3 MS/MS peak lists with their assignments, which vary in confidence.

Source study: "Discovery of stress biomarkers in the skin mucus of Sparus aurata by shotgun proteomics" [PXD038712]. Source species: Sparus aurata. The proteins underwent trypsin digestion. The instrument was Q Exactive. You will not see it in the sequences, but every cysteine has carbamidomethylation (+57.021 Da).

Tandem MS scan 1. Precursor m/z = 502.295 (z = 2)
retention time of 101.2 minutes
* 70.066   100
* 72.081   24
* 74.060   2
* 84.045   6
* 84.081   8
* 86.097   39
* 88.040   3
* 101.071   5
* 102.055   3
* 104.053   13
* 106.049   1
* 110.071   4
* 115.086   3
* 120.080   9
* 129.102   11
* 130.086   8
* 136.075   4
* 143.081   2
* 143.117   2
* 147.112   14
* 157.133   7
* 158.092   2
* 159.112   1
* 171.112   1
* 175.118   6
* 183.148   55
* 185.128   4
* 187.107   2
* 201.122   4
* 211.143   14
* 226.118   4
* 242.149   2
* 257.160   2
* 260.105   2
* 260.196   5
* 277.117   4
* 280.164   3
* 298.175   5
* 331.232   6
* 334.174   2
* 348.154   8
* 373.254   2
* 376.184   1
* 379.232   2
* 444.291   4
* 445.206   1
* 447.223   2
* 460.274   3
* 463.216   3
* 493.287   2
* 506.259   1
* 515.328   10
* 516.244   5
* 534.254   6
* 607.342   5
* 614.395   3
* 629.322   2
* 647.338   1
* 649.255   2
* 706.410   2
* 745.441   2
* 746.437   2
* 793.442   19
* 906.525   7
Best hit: PLSVFEALK
Conf.: 0.50
Also possible: PLSVFEAIK - 0.50
Fragment annotation (first sequence):
| m/z | ion |
|---|---|
| 70.066 | immonium P |
| 72.081 | immonium V |
| 84.045 | immonium E-H2O |
| 84.081 | immonium K-NH3 |
| 86.097 | immonium L/I |
| 102.055 | immonium E |
| 120.080 | immonium F |
| 129.102 | y1-H2O |
| 130.086 | y1-NH3 |
| 147.112 | y1 |
| 157.133 | int(AL-CO) |
| 159.112 | int(SV-CO) |
| 183.148 | a2 |
| 185.128 | int(AL) |
| 187.107 | int(SV) |
| 201.122 | int(LS) |
| 211.143 | b2 |
| 260.196 | y2 |
| 277.117 | int(FE) |
| 280.164 | b3-H2O |
| 298.175 | b3 |
| 331.232 | y3 |
| 334.174 | int(SVF) |
| 348.154 | int(FEA) |
| 376.184 | int(VFE) |
| 379.232 | b4-H2O |
| 447.223 | int(VFEA) |
| 460.274 | y4 |
| 463.216 | int(SVFE) |
| 493.287 | p-H2O++ |
| 607.342 | y5 |
| 706.410 | y6 |
| 793.442 | y7 |
| 906.525 | y8 |

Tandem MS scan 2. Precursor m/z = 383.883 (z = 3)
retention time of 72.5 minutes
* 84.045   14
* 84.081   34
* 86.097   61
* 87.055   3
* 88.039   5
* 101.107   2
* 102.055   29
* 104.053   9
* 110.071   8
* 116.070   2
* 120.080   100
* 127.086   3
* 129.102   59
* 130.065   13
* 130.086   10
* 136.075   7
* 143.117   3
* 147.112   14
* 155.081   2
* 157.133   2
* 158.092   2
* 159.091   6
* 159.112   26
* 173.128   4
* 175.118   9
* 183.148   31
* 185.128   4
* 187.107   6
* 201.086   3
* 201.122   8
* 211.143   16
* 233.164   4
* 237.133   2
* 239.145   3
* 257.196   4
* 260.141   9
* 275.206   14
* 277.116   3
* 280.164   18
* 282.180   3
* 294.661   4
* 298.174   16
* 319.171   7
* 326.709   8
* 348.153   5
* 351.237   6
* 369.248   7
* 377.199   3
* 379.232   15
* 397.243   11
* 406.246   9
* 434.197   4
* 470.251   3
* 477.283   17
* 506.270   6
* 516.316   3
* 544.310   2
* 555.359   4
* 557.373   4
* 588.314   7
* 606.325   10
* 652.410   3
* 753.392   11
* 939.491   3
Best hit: PLSVFEAMKK
Conf.: 0.99
Also possible: none close
Modifications: none
Theoretical neutral mass: 1148.6264 Da
Fragment annotation:
| m/z | ion |
|---|---|
| 84.045 | immonium E-H2O |
| 84.081 | immonium K-NH3 |
| 86.097 | immonium L/I |
| 101.107 | immonium K |
| 102.055 | immonium E |
| 104.053 | immonium M |
| 120.080 | immonium F |
| 129.102 | y1-H2O |
| 130.086 | y1-NH3 |
| 147.112 | y1 |
| 159.112 | int(SV-CO) |
| 173.128 | int(LS-CO) |
| 183.148 | a2 |
| 187.107 | int(SV) |
| 201.086 | int(EA) |
| 201.122 | int(LS) |
| 211.143 | b2 |
| 239.145 | y4++ |
| 257.196 | y2-H2O |
| 260.141 | int(MK) |
| 275.206 | y2 |
| 277.116 | int(FE) |
| 280.164 | b3-H2O |
| 294.661 | y5-H2O++ |
| 298.174 | b3 |
| 348.153 | int(FEA) |
| 369.248 | a4 |
| 377.199 | y6++ |
| 379.232 | b4-H2O |
| 397.243 | b4 |
| 406.246 | y3 |
| 470.251 | y8++ |
| 477.283 | y4 |
| 516.316 | a5 |
| 544.310 | b5 |
| 588.314 | y5-H2O |
| 606.325 | y5 |
| 753.392 | y6 |
| 939.491 | y8 |

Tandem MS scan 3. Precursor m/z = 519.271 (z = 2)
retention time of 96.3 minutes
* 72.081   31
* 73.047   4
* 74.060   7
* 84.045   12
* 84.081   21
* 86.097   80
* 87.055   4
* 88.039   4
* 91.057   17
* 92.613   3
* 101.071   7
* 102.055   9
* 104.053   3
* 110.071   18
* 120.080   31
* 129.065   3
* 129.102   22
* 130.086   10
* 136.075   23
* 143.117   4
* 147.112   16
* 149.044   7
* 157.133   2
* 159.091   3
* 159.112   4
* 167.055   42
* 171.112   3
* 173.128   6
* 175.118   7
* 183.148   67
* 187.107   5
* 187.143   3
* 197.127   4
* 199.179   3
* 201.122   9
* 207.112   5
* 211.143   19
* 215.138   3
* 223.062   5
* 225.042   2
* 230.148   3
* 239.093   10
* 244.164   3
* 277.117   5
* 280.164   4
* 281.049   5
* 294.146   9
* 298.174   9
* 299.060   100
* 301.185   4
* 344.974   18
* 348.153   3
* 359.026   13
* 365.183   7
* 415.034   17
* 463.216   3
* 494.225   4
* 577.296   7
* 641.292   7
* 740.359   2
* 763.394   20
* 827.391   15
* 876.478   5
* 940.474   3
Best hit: PLSVFEAM(+15.99)K
Conf.: 0.99
Also possible: none close
Modifications: oxidation on M8
Theoretical neutral mass: 1036.5263 Da
Fragment annotation:
| m/z | ion |
|---|---|
| 72.081 | immonium V |
| 84.045 | immonium E-H2O |
| 84.081 | immonium K-NH3 |
| 86.097 | immonium L/I |
| 102.055 | immonium E |
| 104.053 | immonium M |
| 120.080 | immonium F |
| 129.102 | y1-H2O |
| 130.086 | y1-NH3 |
| 147.112 | y1 |
| 159.112 | int(SV-CO) |
| 173.128 | int(LS-CO) |
| 183.148 | a2 |
| 187.107 | int(SV) |
| 201.122 | int(LS) |
| 211.143 | b2 |
| 230.148 | y2-CH4SO |
| 277.117 | y2-NH3 |
| 280.164 | b3-H2O |
| 294.146 | y2 |
| 298.174 | b3 |
| 301.185 | y3-CH4SO |
| 348.153 | y3-NH3 |
| 365.183 | y3 |
| 463.216 | int(SVFE) |
| 494.225 | y4 |
| 577.296 | y5-CH4SO |
| 641.292 | y5 |
| 740.359 | y6 |
| 763.394 | y7-CH4SO |
| 827.391 | y7 |
| 876.478 | y8-CH4SO |
| 940.474 | y8 |